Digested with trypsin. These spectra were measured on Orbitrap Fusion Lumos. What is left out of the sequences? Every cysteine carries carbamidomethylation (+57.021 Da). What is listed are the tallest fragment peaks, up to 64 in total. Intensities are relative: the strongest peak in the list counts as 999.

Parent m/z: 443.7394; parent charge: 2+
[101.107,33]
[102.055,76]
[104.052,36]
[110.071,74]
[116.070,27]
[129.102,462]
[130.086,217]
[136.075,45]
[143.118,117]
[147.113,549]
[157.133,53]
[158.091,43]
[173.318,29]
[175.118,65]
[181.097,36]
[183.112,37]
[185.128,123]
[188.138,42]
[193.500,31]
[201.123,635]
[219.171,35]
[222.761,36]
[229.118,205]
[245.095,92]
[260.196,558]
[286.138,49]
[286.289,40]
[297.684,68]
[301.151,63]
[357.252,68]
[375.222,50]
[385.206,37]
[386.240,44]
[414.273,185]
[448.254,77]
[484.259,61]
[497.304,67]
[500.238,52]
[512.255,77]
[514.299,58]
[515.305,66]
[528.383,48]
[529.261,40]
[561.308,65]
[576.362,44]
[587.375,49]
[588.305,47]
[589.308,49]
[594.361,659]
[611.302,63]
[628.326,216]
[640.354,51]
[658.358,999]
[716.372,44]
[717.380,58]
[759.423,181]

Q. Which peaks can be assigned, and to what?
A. 658.36 y6+ | 594.36 y6-CH4SO+ | 201.12 a2+ | 260.20 y2+ | 147.11 y1+ | 129.10 y1-H2O+ | 130.09 y1-NH3+ | 229.12 b2+ | 414.27 y4+ | 245.10 int(PM(+15.99)) | 512.26 int(PM(+15.99)GPL) | 102.06 imm E | 357.25 y3+ | 561.31 y5+ | 385.21 y7-H2O++ | 104.05 imm M | 101.11 imm K

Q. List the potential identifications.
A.
#1 VEPM(+15.99)GPLK (99%)

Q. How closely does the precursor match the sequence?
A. Error in ppm: +1.4 (calculated m/z 443.7388).

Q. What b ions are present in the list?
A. b2.

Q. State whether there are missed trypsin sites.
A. Missed cleavages: none.

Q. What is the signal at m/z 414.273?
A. The peak at m/z 414.273 is assigned to y4+, which represents the last 4 residues (GPLK), charge 1+.